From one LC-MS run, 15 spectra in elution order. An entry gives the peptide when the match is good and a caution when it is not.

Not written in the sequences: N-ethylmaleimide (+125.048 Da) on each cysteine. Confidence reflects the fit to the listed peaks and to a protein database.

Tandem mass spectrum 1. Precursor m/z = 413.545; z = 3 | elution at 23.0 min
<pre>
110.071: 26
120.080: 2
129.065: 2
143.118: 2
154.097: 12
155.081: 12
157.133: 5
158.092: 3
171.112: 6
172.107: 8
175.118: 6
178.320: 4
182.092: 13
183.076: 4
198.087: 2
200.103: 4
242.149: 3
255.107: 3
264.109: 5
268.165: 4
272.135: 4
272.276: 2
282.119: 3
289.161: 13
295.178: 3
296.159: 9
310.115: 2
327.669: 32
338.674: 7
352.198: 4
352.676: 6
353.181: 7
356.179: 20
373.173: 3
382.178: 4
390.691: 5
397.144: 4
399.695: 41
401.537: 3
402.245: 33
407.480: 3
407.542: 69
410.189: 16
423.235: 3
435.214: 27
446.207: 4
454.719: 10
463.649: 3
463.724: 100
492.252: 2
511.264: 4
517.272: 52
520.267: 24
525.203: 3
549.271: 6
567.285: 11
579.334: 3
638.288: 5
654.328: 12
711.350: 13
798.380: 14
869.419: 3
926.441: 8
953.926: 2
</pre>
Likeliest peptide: unassigned

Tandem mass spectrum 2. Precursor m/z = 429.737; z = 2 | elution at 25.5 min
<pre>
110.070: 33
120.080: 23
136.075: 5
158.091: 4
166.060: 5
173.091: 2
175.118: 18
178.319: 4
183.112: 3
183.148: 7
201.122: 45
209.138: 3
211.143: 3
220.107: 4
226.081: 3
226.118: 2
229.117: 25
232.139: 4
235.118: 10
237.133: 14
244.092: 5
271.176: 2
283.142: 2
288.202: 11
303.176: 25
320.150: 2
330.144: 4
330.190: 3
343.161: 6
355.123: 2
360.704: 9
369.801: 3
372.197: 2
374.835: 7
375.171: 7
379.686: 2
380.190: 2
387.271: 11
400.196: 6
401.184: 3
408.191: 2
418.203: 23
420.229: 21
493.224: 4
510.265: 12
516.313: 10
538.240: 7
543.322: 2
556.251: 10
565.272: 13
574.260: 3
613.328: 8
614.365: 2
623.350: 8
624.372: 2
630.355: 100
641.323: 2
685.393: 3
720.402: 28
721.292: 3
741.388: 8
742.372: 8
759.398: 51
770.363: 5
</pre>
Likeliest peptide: VENEVLR 0.98
PTMs: none | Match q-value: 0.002
Peak identities:
y1: 175.118
y2: 288.202
y3: 387.271
y4: 516.313
y5: 630.355
y6: 759.398
b2: 229.117
b3: 343.161
y1-NH3: 158.091
y2-NH3: 271.176
y5-NH3: 613.328
y6-H2O: 741.388
y6-NH3: 742.372
a2: 201.122
int(EN-H2O): 226.081
int(EN): 244.092

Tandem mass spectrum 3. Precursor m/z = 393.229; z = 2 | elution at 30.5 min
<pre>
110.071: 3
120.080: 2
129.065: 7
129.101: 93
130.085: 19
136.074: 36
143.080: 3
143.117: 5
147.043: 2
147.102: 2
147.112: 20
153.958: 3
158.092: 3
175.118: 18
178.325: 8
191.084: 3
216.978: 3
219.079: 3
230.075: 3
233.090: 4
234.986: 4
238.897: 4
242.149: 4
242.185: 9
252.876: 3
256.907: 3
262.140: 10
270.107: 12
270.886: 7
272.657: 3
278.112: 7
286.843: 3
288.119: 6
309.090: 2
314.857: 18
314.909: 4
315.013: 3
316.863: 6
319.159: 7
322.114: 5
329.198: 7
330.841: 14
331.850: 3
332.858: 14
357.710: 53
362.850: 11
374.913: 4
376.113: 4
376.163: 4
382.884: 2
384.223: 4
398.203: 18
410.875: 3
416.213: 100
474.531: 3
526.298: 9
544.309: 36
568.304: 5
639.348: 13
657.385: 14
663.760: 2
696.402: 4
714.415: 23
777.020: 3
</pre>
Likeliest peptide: QIKPGDK 0.95
PTMs: none | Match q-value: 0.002
Peak identities:
y1: 147.112
y2: 262.140
y3: 319.159
y4: 416.213
y5: 544.309
y5^2: 272.657
y6: 657.385
y6^2: 329.198
b2: 242.149
b6: 639.348
y1-H2O: 129.101
y1-NH3: 130.085
y4-H2O: 398.203
y5-H2O: 526.298
precursor-H2O^2: 384.223
int(PGD): 270.107

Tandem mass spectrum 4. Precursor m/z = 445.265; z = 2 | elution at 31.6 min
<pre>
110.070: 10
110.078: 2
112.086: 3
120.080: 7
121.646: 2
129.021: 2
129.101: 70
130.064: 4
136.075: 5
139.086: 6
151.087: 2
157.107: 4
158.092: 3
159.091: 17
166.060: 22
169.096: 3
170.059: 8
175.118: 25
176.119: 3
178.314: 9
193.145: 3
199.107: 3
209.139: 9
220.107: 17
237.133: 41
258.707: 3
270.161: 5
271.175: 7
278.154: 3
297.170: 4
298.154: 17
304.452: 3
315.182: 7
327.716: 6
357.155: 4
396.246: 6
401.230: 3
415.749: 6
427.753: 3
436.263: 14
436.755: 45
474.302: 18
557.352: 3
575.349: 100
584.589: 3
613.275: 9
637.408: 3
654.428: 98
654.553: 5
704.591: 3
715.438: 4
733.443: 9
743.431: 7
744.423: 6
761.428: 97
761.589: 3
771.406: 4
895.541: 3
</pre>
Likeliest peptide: KWTSVIR 0.70
Peak identities:
y1: 175.118
y4: 474.302
y5: 575.349
y6: 761.428
b2: 315.182
y1-H2O: 157.107
y1-NH3: 158.092
y2-NH3: 271.175
b2-H2O: 297.170
b2-NH3: 298.154
precursor-H2O^2: 436.263
precursor-NH3^2: 436.755
imm(R-NH3): 112.086
imm(W): 159.091
y1 iso1: 176.119

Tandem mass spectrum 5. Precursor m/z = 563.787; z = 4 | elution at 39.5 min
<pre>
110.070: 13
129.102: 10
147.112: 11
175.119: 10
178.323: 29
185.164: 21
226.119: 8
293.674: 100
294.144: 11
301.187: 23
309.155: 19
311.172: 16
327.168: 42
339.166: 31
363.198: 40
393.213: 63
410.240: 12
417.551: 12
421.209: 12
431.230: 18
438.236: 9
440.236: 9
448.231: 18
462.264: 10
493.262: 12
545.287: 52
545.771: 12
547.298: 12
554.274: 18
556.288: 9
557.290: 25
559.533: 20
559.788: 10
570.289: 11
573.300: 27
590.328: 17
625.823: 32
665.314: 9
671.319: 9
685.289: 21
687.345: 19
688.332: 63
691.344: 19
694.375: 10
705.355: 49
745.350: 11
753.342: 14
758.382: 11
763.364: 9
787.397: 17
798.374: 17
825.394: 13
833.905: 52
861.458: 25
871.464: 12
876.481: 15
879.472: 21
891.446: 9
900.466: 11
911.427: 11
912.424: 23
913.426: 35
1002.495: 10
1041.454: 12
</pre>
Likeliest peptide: SREGISQLMHQGNIDARPSR 0.90
PTMs: none | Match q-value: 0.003
Peak identities:
y1: 175.119
y5^2: 293.674
y9^2: 493.262
y10^2: 557.290
y11^2: 625.823
y11^3: 417.551
y12^2: 691.344
b7: 758.382
b8: 871.464
b9: 1002.495
b10^2: 570.289
b15^2: 833.905
b15-NH3^2: 825.394
precursor-NH3^4: 559.533
imm(H): 110.070
precursor-NH3^4 iso1: 559.788

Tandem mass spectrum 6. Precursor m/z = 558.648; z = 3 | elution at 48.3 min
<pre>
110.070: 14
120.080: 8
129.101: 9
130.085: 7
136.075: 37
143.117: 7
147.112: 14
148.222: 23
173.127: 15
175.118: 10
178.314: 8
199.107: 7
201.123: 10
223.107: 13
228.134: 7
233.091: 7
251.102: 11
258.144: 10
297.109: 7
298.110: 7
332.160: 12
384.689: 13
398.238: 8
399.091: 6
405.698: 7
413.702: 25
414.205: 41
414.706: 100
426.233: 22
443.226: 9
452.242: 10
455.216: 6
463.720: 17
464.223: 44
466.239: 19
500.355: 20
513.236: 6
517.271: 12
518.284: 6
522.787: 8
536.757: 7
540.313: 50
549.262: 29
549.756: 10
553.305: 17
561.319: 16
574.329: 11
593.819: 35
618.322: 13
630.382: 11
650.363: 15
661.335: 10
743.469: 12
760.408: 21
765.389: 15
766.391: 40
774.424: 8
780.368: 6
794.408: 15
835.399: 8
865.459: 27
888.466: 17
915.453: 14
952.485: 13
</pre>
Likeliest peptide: GRLPEPGSHLAAIVEK 0.90
PTMs: none | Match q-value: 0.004
Peak identities:
y1: 147.112
y6: 630.382
y7: 743.469
y11^2: 561.319
b5: 553.305
b6: 650.363
b8: 794.408
b9^2: 466.239
b10^2: 522.787
b12^2: 593.819
y1-H2O: 129.101
y1-NH3: 130.085
y2-H2O: 258.144
imm(H): 110.070

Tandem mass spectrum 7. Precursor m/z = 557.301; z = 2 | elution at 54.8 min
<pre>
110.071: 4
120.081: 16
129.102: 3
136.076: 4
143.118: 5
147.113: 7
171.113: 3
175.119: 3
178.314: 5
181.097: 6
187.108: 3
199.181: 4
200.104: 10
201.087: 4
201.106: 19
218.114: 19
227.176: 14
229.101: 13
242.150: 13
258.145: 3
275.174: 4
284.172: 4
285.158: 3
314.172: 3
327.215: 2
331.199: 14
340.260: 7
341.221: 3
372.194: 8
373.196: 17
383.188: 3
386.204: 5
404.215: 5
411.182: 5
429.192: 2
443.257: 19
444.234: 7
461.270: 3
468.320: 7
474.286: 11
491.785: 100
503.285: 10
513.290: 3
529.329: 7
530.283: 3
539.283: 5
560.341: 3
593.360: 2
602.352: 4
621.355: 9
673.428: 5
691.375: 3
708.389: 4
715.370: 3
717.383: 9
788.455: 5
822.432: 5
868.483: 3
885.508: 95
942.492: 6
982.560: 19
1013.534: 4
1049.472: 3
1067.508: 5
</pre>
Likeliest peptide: MPPDIVNSIK 0.99
PTMs: none | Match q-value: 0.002
Peak identities:
y1: 147.113
y4: 461.270
y5: 560.341
y6: 673.428
y7: 788.455
y8: 885.508
y8^2: 443.257
y9: 982.560
y9^2: 491.785
b2: 229.101
y1-H2O: 129.102
y8-NH3: 868.483
a2: 201.106
int(PDIVN): 539.283
Further peaks fit a co-eluting peptide: RLGFFSNEDVVEQK [z=3] - y2 275.174, b3 327.215, y3 404.215, b4 474.286, y4 503.285, y5 602.352, b5 621.355, b6 708.389, y6 717.383, b7 822.432

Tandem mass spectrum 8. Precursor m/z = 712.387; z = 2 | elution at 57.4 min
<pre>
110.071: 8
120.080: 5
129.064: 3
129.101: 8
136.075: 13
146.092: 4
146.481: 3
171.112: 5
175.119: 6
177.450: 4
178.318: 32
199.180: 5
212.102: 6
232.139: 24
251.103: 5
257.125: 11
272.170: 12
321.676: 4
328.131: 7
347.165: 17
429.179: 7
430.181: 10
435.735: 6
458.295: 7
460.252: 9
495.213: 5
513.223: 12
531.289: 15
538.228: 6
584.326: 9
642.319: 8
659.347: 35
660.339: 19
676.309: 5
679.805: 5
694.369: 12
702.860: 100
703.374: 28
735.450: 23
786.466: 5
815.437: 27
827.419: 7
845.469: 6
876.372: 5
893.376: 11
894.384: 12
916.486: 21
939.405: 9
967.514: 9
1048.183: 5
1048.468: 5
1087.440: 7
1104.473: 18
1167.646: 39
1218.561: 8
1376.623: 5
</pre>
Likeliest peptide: QQPTSFPPGVIPR 0.50
Peak identities:
y1: 175.119
y2: 272.170
y7: 735.450
y11: 1167.646
y11^2: 584.326
b2: 257.125
precursor-H2O^2: 703.374
imm(F): 120.080

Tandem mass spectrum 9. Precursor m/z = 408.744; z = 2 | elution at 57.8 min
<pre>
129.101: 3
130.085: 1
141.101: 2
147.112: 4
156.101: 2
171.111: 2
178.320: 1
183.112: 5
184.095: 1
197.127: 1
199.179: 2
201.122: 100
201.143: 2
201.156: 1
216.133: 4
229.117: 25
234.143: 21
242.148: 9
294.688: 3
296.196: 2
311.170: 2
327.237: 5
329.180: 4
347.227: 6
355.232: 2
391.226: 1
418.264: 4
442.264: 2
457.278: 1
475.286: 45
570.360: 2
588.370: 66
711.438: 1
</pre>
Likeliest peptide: DLLGAISK 0.98
PTMs: none | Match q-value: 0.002
Peak identities:
y1: 147.112
y2: 234.143
y3: 347.227
y4: 418.264
y5: 475.286
y6: 588.370
y6^2: 294.688
b2: 229.117
y1-H2O: 129.101
y1-NH3: 130.085
y2-H2O: 216.133
y5-H2O: 457.278
y6-H2O: 570.360
a2: 201.122
int(LG): 171.111
int(LGA): 242.148
int(GAIS): 329.180
int(LLGA): 355.232

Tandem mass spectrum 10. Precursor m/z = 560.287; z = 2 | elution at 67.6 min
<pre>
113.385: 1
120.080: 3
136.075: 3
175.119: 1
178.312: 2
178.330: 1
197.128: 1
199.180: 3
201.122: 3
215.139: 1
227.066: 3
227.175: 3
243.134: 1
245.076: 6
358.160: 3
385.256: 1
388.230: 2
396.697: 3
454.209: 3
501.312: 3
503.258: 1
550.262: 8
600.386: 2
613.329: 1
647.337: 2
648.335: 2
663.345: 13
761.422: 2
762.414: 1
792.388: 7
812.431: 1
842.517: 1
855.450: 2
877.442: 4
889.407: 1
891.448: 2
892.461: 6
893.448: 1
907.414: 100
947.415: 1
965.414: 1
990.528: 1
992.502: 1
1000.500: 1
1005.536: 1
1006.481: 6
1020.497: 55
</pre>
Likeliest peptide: unassigned

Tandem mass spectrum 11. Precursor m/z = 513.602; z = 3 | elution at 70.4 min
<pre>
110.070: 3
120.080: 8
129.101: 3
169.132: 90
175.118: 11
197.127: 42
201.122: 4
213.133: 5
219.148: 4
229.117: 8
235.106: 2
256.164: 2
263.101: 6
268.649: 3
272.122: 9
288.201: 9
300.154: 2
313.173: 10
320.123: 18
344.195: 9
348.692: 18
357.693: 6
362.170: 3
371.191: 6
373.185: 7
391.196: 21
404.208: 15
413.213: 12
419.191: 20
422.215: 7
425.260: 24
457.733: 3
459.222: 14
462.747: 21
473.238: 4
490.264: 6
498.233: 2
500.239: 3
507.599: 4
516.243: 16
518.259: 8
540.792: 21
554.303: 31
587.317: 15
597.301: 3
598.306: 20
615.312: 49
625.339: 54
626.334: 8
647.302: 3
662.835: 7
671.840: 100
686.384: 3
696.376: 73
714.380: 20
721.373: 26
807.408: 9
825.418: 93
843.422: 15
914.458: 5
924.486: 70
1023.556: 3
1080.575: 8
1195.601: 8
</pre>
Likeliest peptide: PVFDGVVEAAEHIR 0.90
PTMs: none
Peak identities:
y1: 175.118
y2: 288.201
y3: 425.260
y3^2: 213.133
y4: 554.303
y5: 625.339
y5^2: 313.173
y6: 696.376
y6^2: 348.692
y7: 825.418
y7^2: 413.213
y8: 924.486
y8^2: 462.747
y9: 1023.556
y10: 1080.575
y10^2: 540.792
y11: 1195.601
y11^2: 598.306
y12^2: 671.840
y13^2: 721.373
b2: 197.127
b3: 344.195
b4: 459.222
b5: 516.243
b6: 615.312
b7: 714.380
b8: 843.422
b9: 914.458
y4-H2O^2: 268.649
y7-H2O: 807.408
y7-H2O^2: 404.208
y12-H2O^2: 662.835
b5-H2O: 498.233
b6-H2O: 597.301
a2: 169.132
a6: 587.317
a7: 686.384
precursor-H2O^3: 507.599
int(VE-CO): 201.122
int(VE): 229.117
int(FD-CO): 235.106
int(GVV): 256.164
int(FD): 263.101
int(DGV): 272.122
int(VEA): 300.154
int(FDG): 320.123
int(VFD): 362.170
int(DGVV): 371.191
int(VFDG): 419.191
imm(H): 110.070
imm(F): 120.080

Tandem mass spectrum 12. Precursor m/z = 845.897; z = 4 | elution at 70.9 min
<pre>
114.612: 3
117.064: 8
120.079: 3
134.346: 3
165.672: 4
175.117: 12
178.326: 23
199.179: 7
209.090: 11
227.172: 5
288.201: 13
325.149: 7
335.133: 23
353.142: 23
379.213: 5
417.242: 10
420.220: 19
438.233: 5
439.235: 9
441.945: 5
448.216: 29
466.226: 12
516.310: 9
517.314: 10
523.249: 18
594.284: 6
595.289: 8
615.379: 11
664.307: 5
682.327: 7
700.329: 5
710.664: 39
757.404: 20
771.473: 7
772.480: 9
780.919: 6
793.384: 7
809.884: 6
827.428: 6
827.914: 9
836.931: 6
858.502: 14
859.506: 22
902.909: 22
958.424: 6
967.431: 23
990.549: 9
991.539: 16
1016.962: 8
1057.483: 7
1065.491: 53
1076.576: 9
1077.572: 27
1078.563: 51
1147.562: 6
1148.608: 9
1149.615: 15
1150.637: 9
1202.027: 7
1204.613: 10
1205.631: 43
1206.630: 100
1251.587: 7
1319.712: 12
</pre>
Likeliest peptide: LIMGLYTGEGSEPVEGEQVEDAFGDPHGYRK 0.90
PTMs: none | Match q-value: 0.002
Peak identities:
y6: 757.404
y6^2: 379.213
y10: 1147.562
y14^2: 809.884
y16^2: 902.909
y17^2: 967.431
y18^2: 1016.962
y19^2: 1065.491
y19^3: 710.664
y22^2: 1202.027
b2: 227.172
b12: 1251.587
y17-H2O^2: 958.424
a2: 199.179
imm(F): 120.079
Further peaks fit a co-eluting peptide: EPGSIGASMSGVVVEIR [z=2] - y1 175.117, y2 288.201, y3 417.242, y4 516.310, y5 615.379, y8 858.502, y10 1076.576

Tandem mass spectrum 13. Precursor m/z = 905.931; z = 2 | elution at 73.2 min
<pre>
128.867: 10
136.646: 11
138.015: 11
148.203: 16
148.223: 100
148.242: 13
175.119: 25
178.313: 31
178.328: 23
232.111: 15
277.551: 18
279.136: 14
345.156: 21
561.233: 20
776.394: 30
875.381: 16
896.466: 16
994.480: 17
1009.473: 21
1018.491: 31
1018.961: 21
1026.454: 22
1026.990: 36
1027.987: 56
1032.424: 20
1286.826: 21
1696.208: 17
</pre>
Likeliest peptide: unassigned

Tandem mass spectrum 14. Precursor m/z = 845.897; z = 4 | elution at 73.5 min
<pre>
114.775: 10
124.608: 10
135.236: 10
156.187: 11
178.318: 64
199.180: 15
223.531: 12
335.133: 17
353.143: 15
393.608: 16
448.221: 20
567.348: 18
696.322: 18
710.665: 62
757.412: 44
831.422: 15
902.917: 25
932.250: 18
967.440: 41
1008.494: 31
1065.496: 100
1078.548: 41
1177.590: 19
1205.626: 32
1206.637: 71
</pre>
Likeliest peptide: LIMGLYTGEGSEPVEGEQVEDAFGDPHGYRK 0.60
Peak identities:
y6: 757.412
y12^2: 696.322
y16^2: 902.917
y17^2: 967.440
y19^2: 1065.496
y19^3: 710.665
a2: 199.180

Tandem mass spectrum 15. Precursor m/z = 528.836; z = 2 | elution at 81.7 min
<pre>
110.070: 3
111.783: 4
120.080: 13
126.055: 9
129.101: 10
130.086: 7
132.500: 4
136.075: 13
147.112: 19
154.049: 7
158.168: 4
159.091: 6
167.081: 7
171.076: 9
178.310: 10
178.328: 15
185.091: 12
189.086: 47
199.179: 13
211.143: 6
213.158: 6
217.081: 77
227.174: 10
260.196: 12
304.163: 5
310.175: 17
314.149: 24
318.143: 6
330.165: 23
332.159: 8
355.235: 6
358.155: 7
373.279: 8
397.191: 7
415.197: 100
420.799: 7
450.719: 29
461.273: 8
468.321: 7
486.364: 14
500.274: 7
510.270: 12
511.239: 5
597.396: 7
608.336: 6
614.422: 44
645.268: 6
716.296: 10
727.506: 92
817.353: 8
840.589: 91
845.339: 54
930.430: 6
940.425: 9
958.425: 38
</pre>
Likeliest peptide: SEILQLLIK 0.99
PTMs: none | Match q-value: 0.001
Peak identities:
y1: 147.112
y2: 260.196
y3: 373.279
y4: 486.364
y5: 614.422
y6: 727.506
y7: 840.589
y7^2: 420.799
b2: 217.081
b3: 330.165
y1-H2O: 129.101
y1-NH3: 130.086
y5-NH3: 597.396
a2: 189.086
int(IL-CO): 199.179
int(IL): 227.174
int(ILQ): 355.235

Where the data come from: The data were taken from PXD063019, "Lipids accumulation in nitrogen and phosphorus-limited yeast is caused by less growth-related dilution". Species listed for the study: Yarrowia lipolytica and Rhodotorula toruloides. Recorded for this sample: strain: IFO0880; material: cells; method: label-free data-dependent acquisition, Orbitrap Fusion Lumos. The sample was digested using trypsin. These are HCD spectra.